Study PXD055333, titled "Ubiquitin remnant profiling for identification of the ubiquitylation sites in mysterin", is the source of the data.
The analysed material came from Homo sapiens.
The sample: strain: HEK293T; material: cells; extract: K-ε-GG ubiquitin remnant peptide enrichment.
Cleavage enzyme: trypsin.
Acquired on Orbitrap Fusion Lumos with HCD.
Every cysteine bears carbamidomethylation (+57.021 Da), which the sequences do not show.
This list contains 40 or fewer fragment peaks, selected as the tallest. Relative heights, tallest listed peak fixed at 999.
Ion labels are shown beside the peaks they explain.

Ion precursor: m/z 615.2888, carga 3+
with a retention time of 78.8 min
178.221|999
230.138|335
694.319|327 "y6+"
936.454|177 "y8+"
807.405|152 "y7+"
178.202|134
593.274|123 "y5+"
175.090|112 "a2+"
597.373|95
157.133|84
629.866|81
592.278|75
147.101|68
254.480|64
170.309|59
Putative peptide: AMMNAFK(+114.04)EITTMADR [0.90]
Monoisotopic mass: 1842.8427 Da
Bond coverage: 4 of 14
Source protein: Transcription initiation factor IIB (GTF2B, Q00403)
Species: Homo sapiens